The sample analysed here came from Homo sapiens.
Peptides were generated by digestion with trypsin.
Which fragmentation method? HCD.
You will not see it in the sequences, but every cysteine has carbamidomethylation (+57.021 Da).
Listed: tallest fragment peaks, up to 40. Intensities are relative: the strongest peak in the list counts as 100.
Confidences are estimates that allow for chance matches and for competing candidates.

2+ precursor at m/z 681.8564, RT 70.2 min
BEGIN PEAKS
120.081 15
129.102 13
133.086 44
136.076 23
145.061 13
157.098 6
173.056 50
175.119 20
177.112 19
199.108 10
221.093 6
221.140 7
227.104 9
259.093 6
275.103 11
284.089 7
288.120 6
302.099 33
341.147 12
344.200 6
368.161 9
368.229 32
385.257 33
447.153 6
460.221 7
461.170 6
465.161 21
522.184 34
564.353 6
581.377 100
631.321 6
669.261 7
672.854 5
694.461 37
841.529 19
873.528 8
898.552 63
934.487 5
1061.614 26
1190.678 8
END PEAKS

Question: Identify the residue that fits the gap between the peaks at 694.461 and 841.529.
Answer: For a gap of 147.068, the match is phenylalanine (F), with residue mass 147.068.

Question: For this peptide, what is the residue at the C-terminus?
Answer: Arginine [R].

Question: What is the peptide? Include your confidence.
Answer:
1. (carb)-EEYGFLPVPLR (near certain)

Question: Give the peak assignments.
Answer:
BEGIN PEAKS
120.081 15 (immonium F)
129.102 13 (?)
133.086 44 (?)
136.076 23 (immonium Y)
145.061 13 (a1)
157.098 6 (?)
173.056 50 (b1)
175.119 20 (y1)
177.112 19 (?)
199.108 10 (?)
221.093 6 (int(YG))
221.140 7 (?)
227.104 9 (?)
259.093 6 (?)
275.103 11 (?)
284.089 7 (b2-H2O)
288.120 6 (?)
302.099 33 (b2)
341.147 12 (?)
344.200 6 (?)
368.161 9 (int(YGF))
368.229 32 (y3-NH3)
385.257 33 (y3)
447.153 6 (b3-H2O)
460.221 7 (?)
461.170 6 (?)
465.161 21 (b3)
522.184 34 (b4)
564.353 6 (y5-NH3)
581.377 100 (y5)
631.321 6 (?)
669.261 7 (?)
672.854 5 (prec-H2O²⁺)
694.461 37 (y6)
841.529 19 (y7)
873.528 8 (?)
898.552 63 (y8)
934.487 5 (?)
1061.614 26 (y9)
1190.678 8 (?)
END PEAKS

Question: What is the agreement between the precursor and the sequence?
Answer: That is an error of +0.2 ppm, since the calculated m/z is 681.8563.

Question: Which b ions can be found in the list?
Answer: b1, b2, b3 and b4.